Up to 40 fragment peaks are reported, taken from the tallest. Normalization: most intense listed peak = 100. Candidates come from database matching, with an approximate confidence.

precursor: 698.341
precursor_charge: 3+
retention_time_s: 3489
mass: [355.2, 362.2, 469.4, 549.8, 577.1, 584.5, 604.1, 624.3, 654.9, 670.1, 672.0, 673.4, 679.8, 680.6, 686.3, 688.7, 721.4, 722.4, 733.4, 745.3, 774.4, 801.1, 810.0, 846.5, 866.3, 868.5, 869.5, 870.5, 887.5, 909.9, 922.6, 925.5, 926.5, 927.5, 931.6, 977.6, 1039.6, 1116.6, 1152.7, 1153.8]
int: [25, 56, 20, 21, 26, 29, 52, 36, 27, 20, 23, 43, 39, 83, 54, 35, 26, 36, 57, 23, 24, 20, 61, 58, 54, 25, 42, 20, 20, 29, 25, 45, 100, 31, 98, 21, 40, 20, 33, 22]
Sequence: [Carbamidomethyl]-SSPNTETLTQMIEEISQK (confidence 60%); or SSPNTE[Carbamidomethyl]TLTQMIEEISQK (confidence 10%); or anything else (confidence 30%)
Measured neutral mass: 2092.001 Da
Labelled peaks for the first candidate:
362.2 → y3
549.8 → b10-H2O++
604.1 → y10++
624.3 → b11++
672.0 → b12-H2O++
673.4 → b6
733.4 → y6
745.3 → b13++
774.4 → b7
801.1 → b14-H2O++
810.0 → b14++
846.5 → y7
866.3 → b15++
887.5 → b8
909.9 → b16++
922.6 → y16-H2O++
931.6 → y16++
977.6 → y8
1116.6 → b10

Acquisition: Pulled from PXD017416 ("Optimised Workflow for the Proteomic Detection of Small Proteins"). Taxonomy: Bacillus subtilis subsp. subtilis str. 168. Recorded for this sample: strain: 168 trp+; material: cells (intracellular proteins); extract: Lys-C digest; method: LTQ Orbitrap Elite, CID. Acquired with CID fragmentation. Fragment masses are of low resolution, good to about 0.5 m/z.